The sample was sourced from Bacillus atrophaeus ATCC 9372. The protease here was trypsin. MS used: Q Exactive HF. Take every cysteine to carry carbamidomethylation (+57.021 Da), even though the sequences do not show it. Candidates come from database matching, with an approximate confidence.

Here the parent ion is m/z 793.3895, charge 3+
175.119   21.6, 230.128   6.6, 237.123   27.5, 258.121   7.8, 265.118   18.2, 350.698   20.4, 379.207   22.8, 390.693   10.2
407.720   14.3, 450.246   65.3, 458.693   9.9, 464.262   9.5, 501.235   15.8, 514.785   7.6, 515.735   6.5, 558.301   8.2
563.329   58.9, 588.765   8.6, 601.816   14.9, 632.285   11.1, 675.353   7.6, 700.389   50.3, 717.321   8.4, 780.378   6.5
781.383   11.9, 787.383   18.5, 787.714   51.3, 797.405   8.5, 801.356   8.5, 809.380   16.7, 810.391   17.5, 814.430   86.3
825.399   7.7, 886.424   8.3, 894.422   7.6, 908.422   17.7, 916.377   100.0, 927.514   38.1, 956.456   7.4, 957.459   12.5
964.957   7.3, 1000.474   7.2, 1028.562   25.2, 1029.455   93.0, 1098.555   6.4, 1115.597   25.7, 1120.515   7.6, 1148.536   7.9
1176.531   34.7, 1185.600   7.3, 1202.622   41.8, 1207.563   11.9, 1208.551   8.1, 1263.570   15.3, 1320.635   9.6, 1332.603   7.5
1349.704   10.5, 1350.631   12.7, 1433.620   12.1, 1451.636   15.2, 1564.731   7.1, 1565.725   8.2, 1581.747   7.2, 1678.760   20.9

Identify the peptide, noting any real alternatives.
* AWEREEDIFSSTLNHLAGFR [firm]

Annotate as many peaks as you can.
175.119 y1, 379.207 y3, 450.246 y4, 563.329 y5, 700.389 y6, 350.698 y6^2, 814.430 y7, 407.720 y7^2, 927.514 y8, 464.262 y8^2, 1028.562 y9, 514.785 y9^2, 1115.597 y10, 558.301 y10^2, 1202.622 y11, 601.816 y11^2, 1349.704 y12, 675.353 y12^2, 258.121 b2, 801.356 b6, 916.377 b7, 458.693 b7^2, 1029.455 b8, 1176.531 b9, 588.765 b9^2, 1263.570 b10, 632.285 b10^2, 1451.636 b12, 1564.731 b13, 1678.760 b14, 908.422 b15^2, 964.957 b16^2, 1000.474 b17^2, 797.405 y7-NH3, 1098.555 y10-NH3, 1185.600 y11-NH3, 1332.603 b11-H2O, 1433.620 b12-H2O, 717.321 b12-H2O^2, 956.456 b16-NH3^2, 230.128 a2, 1148.536 a9, 787.383 prec-H2O^3, 787.714 prec-NH3^3, 1565.725 b13 iso1

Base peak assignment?
m/z 916.377 corresponds to b7, i.e. the first 7 residues (AWEREED), charge 1+.

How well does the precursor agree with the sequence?
Theory gives m/z 793.3890; the error is then +0.7 ppm.